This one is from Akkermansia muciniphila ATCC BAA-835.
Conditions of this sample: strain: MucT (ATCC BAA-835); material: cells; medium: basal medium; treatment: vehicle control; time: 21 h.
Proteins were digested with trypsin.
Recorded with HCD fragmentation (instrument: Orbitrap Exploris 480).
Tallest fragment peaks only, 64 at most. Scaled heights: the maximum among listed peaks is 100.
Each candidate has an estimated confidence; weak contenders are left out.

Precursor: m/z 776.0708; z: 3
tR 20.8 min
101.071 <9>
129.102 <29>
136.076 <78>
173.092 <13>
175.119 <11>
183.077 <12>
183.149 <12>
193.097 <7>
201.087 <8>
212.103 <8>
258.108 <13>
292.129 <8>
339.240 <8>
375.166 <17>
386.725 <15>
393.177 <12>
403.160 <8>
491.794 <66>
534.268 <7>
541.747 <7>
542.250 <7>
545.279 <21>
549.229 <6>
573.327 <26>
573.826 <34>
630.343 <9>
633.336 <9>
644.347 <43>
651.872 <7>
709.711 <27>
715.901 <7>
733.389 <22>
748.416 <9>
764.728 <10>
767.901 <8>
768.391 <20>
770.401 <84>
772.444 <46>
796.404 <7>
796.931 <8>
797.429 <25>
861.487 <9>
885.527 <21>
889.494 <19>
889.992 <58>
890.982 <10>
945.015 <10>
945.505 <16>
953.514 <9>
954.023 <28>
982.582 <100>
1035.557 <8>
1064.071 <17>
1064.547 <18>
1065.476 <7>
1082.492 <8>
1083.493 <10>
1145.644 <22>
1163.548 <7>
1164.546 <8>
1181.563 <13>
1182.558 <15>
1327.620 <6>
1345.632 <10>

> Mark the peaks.
  101.071 imm(Q)
  136.076 imm(Y)
  173.092 a2
  175.119 y1
  183.077 b2-H2O
  201.087 b2
  258.108 b3
  292.129 int. YQ
  339.240 int. PIK
  386.725 y6 2+
  403.160 b4-H2O
  491.794 y8 2+
  541.747 b10 2+
  542.250 b10 2+ isotope
  545.279 y4
  549.229 b5
  573.327 y9 2+
  573.826 y9 2+ isotope
  644.347 y5
  770.401 precursor-NH3 3+
  772.444 y6
  796.931 y13 2+
  885.527 y7
  889.494 y15 2+
  945.015 y16-NH3 2+
  953.514 y16 2+
  982.582 y8
  1082.492 b10
  1083.493 b10 isotope
  1145.644 y9
  1163.548 b11-H2O
  1164.546 b11-H2O isotope
  1181.563 b11
  1182.558 b11 isotope

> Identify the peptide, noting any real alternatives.
EAGYQGKYQGVYPIKVNQQR
Probability: 99%

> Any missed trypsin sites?
2, located after K7 and K15.

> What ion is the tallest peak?
That's y8 at m/z 982.582, in other words the last 8 residues (PIKVNQQR), charge 1+.

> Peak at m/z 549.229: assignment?
The ion at m/z 549.229 is b5, corresponding to the first 5 residues (EAGYQ), charge 1+.